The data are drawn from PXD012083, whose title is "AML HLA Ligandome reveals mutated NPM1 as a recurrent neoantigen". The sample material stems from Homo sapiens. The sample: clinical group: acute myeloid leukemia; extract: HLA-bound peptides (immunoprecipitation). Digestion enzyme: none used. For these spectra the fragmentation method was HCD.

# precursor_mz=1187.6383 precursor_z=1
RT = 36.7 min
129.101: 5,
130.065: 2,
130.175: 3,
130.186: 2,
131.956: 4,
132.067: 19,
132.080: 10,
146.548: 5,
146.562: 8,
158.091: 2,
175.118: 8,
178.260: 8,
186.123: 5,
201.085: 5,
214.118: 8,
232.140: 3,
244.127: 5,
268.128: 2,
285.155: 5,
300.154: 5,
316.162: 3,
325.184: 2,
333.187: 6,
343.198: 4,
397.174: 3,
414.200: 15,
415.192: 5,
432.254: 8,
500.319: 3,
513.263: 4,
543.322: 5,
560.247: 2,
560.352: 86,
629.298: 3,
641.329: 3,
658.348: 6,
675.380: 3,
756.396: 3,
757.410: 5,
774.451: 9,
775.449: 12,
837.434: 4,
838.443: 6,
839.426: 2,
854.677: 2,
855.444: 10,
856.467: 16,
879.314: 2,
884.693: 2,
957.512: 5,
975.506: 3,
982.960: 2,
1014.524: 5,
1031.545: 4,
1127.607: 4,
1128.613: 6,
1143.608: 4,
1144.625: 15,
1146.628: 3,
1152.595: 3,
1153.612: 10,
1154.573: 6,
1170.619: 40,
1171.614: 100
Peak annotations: 175.12: y1 | 186.12: a2 | 201.09: int(AE) | 214.12: b2 | 232.14: y2 | 244.13: int(DK) | 285.16: b3 | 300.15: int(VAE) | 333.19: y3 | 343.20: int(VDK) | 414.20: b4 | 432.25: y4 | 513.26: b5 | 543.32: y5-NH3 | 560.35: y5 | 658.35: y6-NH3 | 675.38: y6 | 756.40: b7 | 757.41: y7-NH3 | 774.45: y7 | 837.43: b8-H2O | 838.44: b8-NH3 | 855.44: b8 | 957.51: y9-NH3 | 1170.62: precursor-NH3
Match: NVAEVDKVTGR (very high)
Elemental formula: C49H86N16O18
Calculated mass: 1186.6306 Da
Share of listed intensity explained: 47%
Backbone bonds with an ion: 9 of 10
Protein's organism: Homo sapiens
Precursor neutral mass: 1186.631 Da
Residues the ladder does not order: N1-V2